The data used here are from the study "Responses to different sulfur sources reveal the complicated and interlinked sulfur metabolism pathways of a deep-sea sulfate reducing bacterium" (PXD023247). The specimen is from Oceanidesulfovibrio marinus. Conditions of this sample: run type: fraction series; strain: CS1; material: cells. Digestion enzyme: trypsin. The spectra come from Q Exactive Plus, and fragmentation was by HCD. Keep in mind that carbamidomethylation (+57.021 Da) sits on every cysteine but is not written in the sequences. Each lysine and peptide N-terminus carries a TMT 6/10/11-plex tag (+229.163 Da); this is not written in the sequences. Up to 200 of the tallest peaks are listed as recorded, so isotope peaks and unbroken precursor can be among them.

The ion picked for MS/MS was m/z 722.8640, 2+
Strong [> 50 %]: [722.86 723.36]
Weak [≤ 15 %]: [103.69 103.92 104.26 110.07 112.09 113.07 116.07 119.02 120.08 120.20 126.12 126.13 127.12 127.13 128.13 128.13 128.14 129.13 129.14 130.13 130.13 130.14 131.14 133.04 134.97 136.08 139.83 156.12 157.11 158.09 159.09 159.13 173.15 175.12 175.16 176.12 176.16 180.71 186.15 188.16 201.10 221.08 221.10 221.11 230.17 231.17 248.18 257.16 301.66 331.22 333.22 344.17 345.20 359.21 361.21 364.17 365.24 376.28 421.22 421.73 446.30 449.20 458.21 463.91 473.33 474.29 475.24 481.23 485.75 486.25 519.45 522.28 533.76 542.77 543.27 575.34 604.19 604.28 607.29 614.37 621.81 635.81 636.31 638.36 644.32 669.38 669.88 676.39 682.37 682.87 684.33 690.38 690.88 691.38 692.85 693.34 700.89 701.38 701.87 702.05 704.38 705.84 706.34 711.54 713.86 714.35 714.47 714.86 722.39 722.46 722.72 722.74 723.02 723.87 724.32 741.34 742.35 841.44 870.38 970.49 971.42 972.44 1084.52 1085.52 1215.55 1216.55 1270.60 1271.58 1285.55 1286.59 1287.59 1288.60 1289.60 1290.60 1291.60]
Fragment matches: {"175.12": "y(1) +R", "475.24": "y(3) +NW", "604.28": "y(4) +E", "741.34": "y(5) +H", "870.38": "y(6) +E", "361.21": "b(1) +M", "474.29": "b(2) +L", "575.34": "b(3) +T", "704.38": "b(4) +E", "841.44": "b(5) +H", "421.22": "b(5)++", "970.49": "b(6) +E", "485.75": "b(6)++", "1084.52": "b(7) +N", "542.77": "b(7)++", "1270.60": "b(8) +W", "635.81": "b(8)++", "157.11": "y(1)-H2O", "158.09": "y(1)-NH3", "344.17": "y(2)-NH3", "458.21": "y(3)-NH3", "533.76": "b(7)-H2O++", "333.22": "a(1)", "446.30": "a(2)", "676.39": "a(4)", "713.86": "precursor-H2O++", "714.35": "precursor-NH3++", "722.86": "precursor++", "110.07": "immonium H", "112.09": "immonium R-NH3", "159.09": "immonium W", "230.17": "tag ion", "126.12": "tag reporter", "126.13": "tag reporter", "127.12": "tag reporter", "127.13": "tag reporter", "128.13": "tag reporter", "128.13": "tag reporter", "128.14": "tag reporter", "129.13": "tag reporter", "129.14": "tag reporter", "130.13": "tag reporter", "130.13": "tag reporter", "130.14": "tag reporter", "131.14": "tag reporter", "176.12": "y(1) isotope", "231.17": "tag ion isotope", "421.73": "b(5)++ isotope", "486.25": "b(6)++ isotope", "543.27": "b(7)++ isotope", "636.31": "b(8)++ isotope", "714.86": "precursor-NH3++ isotope", "723.36": "precursor++ isotope", "723.87": "precursor++ 2nd isotope", "742.35": "y(5) isotope", "1085.52": "b(7) isotope"}
Likeliest peptide: MLTEHENWR
Match confidence: 0.99
Mods: only the fixed ones; Elemental formula: C60[13C]4H98N17[15N]O18S; Calculated monoisotopic mass: 1443.7132 Da; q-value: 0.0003; Specificity: one end was not made by the enzyme